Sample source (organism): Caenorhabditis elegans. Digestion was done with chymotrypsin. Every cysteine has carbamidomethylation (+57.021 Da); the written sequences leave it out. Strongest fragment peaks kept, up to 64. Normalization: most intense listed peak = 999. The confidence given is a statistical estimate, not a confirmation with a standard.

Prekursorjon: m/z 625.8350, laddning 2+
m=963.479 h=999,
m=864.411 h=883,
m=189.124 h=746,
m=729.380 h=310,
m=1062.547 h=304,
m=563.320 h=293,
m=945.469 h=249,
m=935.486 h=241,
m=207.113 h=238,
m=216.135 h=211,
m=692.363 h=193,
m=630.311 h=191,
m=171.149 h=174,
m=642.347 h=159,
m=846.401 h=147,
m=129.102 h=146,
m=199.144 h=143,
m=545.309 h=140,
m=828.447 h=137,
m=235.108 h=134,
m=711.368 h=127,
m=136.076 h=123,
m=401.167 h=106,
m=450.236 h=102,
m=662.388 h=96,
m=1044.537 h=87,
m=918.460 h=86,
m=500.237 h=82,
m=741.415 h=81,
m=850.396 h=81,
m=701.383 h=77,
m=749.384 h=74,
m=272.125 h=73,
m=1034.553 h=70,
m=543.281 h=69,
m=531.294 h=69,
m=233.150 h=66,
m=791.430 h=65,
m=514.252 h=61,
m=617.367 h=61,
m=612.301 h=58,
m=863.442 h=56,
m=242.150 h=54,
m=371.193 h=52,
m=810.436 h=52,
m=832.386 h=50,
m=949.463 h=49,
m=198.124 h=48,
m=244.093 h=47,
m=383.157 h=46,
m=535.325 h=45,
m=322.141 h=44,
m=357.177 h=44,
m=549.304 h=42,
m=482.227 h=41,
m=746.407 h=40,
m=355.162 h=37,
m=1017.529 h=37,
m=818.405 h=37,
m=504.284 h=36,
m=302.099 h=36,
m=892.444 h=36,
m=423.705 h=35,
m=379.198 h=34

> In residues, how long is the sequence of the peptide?
12 residues in total.

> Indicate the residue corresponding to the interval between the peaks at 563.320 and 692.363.
Gap 129.043: glutamate (E), residue mass 129.043.

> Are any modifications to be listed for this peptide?
The answer is no.

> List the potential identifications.
AYSKIEGDVVVA
Confidence in the match: almost certain, 99%

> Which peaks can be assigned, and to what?
  136.076 immonium Y
  171.149 internal VV-CO
  189.124 y2
  198.124 internal SK-H2O
  199.144 internal VV
  207.113 a2
  216.135 internal SK
  235.108 b2
  272.125 internal GDV
  302.099 internal EGD
  322.141 b3
  371.193 internal GDVV
  379.198 internal YSK
  401.167 internal EGDV
  423.705 b8-H2O^2
  450.236 b4
  535.325 a5
  545.309 b5-H2O
  563.320 b5
  692.363 b6
  749.384 b7
  846.401 b8-H2O
  864.411 b8
  935.486 a9
  945.469 b9-H2O
  963.479 b9
  1034.553 a10
  1044.537 b10-H2O
  1062.547 b10

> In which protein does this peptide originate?
Large ribosomal subunit protein uL18 (rpl-5, P49405), residues 65 to 76.

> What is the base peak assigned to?
m/z 963.479: b9, the first 9 residues (AYSKIEGDV), charge 1+.

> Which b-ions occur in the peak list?
b2, b3, b4, b5, b6, b7, b8, b9 and b10.

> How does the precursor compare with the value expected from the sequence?
The error is 0.0 ppm, given a calculated m/z of 625.8350.